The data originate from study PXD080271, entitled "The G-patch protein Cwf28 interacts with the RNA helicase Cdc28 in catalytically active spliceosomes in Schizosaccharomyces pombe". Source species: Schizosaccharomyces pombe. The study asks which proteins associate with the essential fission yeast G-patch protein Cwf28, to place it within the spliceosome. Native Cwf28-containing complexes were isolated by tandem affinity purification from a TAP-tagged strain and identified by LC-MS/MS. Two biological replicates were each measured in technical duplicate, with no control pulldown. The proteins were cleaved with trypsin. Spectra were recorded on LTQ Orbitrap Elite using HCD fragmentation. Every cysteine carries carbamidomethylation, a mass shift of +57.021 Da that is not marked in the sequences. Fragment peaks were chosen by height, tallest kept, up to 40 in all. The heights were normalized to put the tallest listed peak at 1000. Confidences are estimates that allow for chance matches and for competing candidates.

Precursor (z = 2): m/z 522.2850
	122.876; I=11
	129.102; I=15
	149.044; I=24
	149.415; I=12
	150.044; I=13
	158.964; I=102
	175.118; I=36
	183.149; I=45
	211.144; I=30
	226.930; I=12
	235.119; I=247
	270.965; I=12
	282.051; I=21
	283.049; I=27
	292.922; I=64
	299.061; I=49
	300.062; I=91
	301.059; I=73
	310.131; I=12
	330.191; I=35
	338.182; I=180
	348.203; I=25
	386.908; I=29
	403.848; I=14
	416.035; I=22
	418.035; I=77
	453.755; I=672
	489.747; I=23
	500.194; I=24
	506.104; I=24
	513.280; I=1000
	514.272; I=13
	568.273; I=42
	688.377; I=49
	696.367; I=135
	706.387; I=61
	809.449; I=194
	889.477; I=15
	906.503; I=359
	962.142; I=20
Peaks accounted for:
| m/z | ion |
|---|---|
| 175.118 | y1 +R |
| 338.182 | y2 +Y |
| 568.273 | y4 +TE |
| 696.367 | y5 +K |
| 809.449 | y6 +I |
| 906.503 | y7 +P |
| 453.755 | y7(2+) |
| 235.119 | b2 +HP |
| 348.203 | b3 +I |
| 706.387 | b6 +KTE |
| 889.477 | y7-17 |
| 330.191 | b3-18 |
| 688.377 | b6-18 |
| 513.280 | p-18(2+) |
| 183.149 | int. PI-28 |
| 211.144 | int. PI |
Rank 1: HPIKTEYR
Estimated confidence: 0.99
Alternatives: none
Matched intensity: 80% | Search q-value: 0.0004 | Source protein: Pre-mRNA-splicing factor spp42 (spp42, O14187) | Taxon: Schizosaccharomyces pombe | Neutral mass: 1042.555 Da